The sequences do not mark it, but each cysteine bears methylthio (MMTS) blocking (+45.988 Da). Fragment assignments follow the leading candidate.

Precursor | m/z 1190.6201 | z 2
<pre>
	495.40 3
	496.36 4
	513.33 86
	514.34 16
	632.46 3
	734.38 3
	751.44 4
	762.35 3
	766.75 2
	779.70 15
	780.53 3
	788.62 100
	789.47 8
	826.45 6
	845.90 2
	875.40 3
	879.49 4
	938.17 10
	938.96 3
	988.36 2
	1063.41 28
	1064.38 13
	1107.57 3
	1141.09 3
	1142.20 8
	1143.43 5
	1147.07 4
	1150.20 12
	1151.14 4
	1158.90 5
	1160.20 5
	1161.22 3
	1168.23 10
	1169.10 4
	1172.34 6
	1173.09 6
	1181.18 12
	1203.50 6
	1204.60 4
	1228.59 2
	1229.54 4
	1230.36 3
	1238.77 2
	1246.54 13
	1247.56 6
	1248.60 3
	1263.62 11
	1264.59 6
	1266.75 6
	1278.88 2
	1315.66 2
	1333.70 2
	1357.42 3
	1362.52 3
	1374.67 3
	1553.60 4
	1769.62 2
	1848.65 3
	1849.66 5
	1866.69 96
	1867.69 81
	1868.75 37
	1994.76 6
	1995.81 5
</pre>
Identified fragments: y4 513.33 | y7 +PTD 826.45 | y11 1263.62 | y11(2+) 632.46 | y14(2+) +AIQ 788.62 | y15(2+) +D 845.90 | y17(2+) +AL 938.17 | b8 875.40 | b9 +I 988.36 | b14 1553.60 | b17 +PTD 1866.69 | b18 +K 1994.76 | y4-H2O 495.40 | y4-NH3 496.36 | y11-NH3 1246.54 | y12-NH3 1374.67 | y14-H2O(2+) 779.70 | b17-NH3 1849.66 | precursor-H2O(2+) 1181.18 | y4+i 514.34 | y11-NH3+i 1247.56 | y11+i 1264.59 | b17+i 1867.69 | b18+i 1995.81
Call: CLIEALDAIQPPSRPTDKPLR as its M+1 isotope (0.90)
Modifications: only the fixed ones
Monoisotopic mass: 2378.2450 Da
Share of listed intensity explained: 68%
Precursor neutral mass: 2379.226 Da (M+1 peak)
Residues whose order the peaks leave open: C1-E4, A5-L6, P11-R14, P15-D17, P19-R21

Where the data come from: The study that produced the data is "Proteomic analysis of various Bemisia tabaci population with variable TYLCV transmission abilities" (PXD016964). Sample species: Bemisia tabaci. Experimental condition: material: whole adult insects; medium: cotton seedlings. Digestion of the proteins employed trypsin. Mass spectrometer used: LTQ Orbitrap Velos. Fragment masses are of low resolution, good to about 0.5 m/z.